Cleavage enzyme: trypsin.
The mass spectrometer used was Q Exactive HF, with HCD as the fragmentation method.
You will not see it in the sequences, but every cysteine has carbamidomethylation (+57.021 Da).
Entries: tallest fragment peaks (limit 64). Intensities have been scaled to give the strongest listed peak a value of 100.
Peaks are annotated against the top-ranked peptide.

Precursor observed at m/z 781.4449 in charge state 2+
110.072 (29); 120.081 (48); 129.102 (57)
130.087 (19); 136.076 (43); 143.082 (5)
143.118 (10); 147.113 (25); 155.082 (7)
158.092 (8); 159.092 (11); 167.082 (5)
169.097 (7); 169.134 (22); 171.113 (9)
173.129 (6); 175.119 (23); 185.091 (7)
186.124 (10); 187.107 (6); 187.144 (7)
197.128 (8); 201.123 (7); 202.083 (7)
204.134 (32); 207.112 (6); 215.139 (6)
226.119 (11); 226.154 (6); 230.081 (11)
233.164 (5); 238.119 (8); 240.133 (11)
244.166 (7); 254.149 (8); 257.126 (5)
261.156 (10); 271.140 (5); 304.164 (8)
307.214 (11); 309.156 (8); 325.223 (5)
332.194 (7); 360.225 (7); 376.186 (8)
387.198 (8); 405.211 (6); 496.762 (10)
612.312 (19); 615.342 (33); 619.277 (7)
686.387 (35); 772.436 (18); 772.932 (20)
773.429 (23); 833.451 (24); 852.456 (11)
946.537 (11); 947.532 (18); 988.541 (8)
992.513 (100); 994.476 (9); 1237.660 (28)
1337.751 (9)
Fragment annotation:
147.113  y1 +K
204.134  y2 +G
360.225  y4 +GV
615.342  y7 +GPT
686.387  y8 +A
833.451  y9 +F
946.537  y10 +L
1237.660  y13 +GSF
226.154  b2 +KP
325.223  b3 +V
947.532  b9
129.102  y1-H2O
130.087  y1-NH3
186.124  y2-H2O
187.107  y2-NH3
307.214  b3-H2O
772.436  p-H2O^2+
772.932  p-NH3^2+
226.119  internal AGP
254.149  internal PVG
332.194  internal LFA
405.211  internal GSFL
120.081  imm. F
773.429  p-NH3^2+ isotope
Candidates, best first:
  KPVGSFLFAGPTGVGK 99%
Precursor error: +5.7 ppm | Share of listed intensity explained: 48% | Neutral mass: 1560.875 Da | Order taken from the database: K1-P2, G4-F6, G10-T12, G13-V14